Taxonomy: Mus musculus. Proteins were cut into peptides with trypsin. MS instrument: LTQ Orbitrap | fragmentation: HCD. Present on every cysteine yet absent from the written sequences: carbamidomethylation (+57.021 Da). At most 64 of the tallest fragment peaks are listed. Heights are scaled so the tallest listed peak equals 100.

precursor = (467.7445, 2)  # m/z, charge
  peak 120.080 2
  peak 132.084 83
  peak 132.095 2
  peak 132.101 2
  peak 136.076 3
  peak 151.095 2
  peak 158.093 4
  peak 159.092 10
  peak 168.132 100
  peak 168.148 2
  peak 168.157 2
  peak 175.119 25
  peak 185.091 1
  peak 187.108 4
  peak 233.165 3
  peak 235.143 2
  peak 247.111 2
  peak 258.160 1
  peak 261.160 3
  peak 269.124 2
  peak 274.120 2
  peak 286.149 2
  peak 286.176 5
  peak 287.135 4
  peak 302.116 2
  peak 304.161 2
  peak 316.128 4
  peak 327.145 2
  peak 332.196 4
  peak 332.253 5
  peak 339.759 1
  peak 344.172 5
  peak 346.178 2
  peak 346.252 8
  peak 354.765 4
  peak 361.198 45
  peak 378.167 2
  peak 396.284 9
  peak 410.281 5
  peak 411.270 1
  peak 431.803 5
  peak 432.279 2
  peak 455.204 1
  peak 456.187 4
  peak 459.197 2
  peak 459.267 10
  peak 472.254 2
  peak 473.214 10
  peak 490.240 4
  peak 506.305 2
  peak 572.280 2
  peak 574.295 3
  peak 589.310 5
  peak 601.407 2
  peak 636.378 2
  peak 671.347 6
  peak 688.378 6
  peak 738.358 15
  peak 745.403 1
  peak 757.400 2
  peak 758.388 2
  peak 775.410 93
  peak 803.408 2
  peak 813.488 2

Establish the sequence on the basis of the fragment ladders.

The precursor's neutral mass is 933.474 Da, given m/z 467.7445 and charge 2+.

Start at 19.018 (water plus a proton) and follow the y series from the C-terminus:
y1 175.119: +156.101 = R
y2 304.161: +129.042 = E
y3 490.240: +186.079 = W
y4 589.310: +99.070 = V
y5 688.378: +99.068 = V
y6 775.410: +87.032 = S
Remainder from the last y ion to MH+: 159.07 = M with the terminal +28.03

Reading from the N-terminal end, the b series starts at a proton (1.007):
b2 247.111: +246.104 = a gap that fits M(+15.99) + V (order open)
b3 346.178: +99.067 = V

The spectrum matches [Dimethyl]-MSVVWER, whose calculated mass is 933.474 Da.

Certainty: strong
Ions assigned:
y1	175.119
y2	304.161
y3	490.240
y4	589.310
y5	688.378
y6	775.410
b2	247.111
b3	346.178
y1-NH3	158.093
y2-H2O	286.149
y2-NH3	287.135
y3-NH3	473.214
y4-NH3	572.280
y5-NH3	671.347
y6-H2O	757.400
y6-NH3	758.388
a1	132.084
internal-SV	187.108
internal-SVV	286.176
internal-WE	316.128
internal-SVVW	472.254
imm W	159.092